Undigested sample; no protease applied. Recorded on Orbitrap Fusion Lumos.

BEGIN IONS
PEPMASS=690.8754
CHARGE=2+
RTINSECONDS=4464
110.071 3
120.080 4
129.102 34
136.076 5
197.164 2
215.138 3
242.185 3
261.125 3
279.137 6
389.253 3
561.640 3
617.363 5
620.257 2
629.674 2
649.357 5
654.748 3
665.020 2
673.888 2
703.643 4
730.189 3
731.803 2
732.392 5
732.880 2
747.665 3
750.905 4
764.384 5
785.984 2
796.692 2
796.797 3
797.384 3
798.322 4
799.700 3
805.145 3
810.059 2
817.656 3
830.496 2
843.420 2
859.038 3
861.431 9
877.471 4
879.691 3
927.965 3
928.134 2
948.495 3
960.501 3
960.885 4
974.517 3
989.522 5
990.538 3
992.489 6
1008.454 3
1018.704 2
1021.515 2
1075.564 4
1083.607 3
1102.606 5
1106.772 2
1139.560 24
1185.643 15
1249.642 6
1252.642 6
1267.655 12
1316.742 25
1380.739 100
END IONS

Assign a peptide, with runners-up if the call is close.
KLFDLDEKLM(ox)L
Conf.: almost certain

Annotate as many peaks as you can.
immonium F = 120.080 | y_2-CH4SO = 215.138 | b_2 = 242.185 | y_2-H2O = 261.125 | y_2 = 279.137 | b_3 = 389.253 | b_5 = 617.363 | y_5 = 649.357 | b_6 = 732.392 | y_6 = 764.384 | b_7-H2O = 843.420 | b_7 = 861.431 | y_7 = 877.471 | b_8 = 989.522 | y_8 = 992.489 | y_9-CH4SO = 1075.564 | b_9 = 1102.606 | y_9 = 1139.560 | b_10-CH4SO = 1185.643 | b_10 = 1249.642 | y_10 = 1252.642 | precursor = 1380.739